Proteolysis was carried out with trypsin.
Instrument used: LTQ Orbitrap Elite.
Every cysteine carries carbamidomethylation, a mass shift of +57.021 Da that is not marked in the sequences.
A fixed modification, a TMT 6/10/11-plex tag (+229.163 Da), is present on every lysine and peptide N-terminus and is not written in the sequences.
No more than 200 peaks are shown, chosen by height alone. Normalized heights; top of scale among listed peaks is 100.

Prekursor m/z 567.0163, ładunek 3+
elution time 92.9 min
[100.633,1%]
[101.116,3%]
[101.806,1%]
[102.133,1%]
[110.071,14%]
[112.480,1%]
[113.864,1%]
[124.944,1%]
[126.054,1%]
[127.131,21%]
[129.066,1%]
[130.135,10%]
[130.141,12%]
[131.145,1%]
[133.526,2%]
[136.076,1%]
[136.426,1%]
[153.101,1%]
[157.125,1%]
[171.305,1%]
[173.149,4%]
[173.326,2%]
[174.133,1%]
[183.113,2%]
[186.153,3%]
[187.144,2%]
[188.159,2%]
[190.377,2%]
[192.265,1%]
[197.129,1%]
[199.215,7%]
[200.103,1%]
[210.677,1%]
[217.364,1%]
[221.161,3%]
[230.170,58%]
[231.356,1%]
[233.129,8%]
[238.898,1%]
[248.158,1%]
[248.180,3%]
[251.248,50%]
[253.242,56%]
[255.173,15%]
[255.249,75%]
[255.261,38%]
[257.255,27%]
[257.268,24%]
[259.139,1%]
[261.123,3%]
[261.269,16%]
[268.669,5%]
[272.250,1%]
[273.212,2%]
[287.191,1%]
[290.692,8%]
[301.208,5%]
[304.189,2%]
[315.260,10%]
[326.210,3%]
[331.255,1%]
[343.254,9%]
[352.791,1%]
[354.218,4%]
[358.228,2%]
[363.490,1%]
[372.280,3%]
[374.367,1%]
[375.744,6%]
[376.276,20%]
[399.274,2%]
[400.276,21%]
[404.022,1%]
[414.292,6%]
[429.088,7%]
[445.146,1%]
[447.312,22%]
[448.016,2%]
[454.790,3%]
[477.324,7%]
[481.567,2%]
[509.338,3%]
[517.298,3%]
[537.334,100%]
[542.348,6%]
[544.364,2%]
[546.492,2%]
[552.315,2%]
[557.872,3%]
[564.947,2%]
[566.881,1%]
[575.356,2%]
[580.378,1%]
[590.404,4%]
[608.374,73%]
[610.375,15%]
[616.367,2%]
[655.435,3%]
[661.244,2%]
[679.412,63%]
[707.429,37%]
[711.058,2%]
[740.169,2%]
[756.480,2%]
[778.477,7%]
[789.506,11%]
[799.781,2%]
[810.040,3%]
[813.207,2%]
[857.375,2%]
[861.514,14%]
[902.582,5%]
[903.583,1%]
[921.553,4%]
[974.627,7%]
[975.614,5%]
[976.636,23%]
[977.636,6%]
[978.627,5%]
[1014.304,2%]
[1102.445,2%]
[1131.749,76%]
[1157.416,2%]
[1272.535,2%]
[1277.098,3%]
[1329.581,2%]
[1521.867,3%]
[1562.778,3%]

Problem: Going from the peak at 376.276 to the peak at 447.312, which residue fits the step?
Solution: A difference of 71.036 is observed; it matches alanine (A), residue mass 71.037.

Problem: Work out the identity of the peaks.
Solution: 376.276 [y1], 447.312 [y2], 610.375 [y3], 707.429 [y4], 354.218 [y4²⁺], 921.553 [y6], 301.208 [b1], 400.276 [b2], 537.334 [b3], 608.374 [b4], 679.412 [b5], 778.477 [b6], 861.514 [b7-H2O], 273.212 [a1], 372.280 [a2], 509.338 [a3], 580.378 [a4], 110.071 [Imm-H], 136.076 [Imm-Y], 230.170 [cleaved tag], 127.131 [reporter ion], 130.135 [reporter ion], 130.141 [reporter ion], 131.145 [reporter ion]

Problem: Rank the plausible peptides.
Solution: AVHAAVTLPYAK (confidence 0.99)

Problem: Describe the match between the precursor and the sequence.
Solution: A theoretical m/z of 567.0151 puts the error at +2.1 ppm.

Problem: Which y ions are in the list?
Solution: y1, y2, y3, y4 and y6.